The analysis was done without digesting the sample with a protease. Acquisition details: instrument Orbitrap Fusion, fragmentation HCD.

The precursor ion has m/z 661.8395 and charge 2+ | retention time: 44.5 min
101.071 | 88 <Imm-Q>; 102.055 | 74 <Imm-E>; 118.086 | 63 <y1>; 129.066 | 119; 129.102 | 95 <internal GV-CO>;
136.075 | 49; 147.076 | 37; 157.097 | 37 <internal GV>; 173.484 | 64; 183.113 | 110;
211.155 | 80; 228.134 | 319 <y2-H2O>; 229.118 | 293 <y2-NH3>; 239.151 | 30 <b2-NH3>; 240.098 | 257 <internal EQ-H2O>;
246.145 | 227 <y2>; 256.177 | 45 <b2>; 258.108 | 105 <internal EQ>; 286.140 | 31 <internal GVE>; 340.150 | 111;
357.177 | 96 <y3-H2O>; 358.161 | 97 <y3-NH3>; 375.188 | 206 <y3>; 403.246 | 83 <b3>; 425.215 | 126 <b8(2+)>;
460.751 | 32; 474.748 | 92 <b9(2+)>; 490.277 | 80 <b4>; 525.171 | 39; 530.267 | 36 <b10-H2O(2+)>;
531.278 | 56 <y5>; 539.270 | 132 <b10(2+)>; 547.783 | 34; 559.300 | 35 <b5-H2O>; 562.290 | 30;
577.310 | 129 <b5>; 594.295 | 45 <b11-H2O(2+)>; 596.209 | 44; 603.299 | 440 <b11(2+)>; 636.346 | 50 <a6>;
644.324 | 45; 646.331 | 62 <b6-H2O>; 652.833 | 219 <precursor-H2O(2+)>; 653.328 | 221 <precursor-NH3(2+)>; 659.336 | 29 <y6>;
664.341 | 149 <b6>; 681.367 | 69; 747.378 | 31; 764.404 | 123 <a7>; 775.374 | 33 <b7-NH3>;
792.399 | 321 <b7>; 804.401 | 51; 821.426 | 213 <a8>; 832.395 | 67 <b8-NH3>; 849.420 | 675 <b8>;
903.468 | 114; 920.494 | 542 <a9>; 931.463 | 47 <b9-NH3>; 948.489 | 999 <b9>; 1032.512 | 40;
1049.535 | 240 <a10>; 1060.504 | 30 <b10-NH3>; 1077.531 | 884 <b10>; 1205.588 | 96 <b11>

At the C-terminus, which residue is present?
Valine, V.

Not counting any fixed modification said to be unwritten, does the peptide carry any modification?
No, there is none to report.

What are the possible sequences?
{"RVFSSSQGVEQV": "99%"}

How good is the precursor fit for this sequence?
The deviation from the calculated m/z of 661.8386 is +1.4 ppm.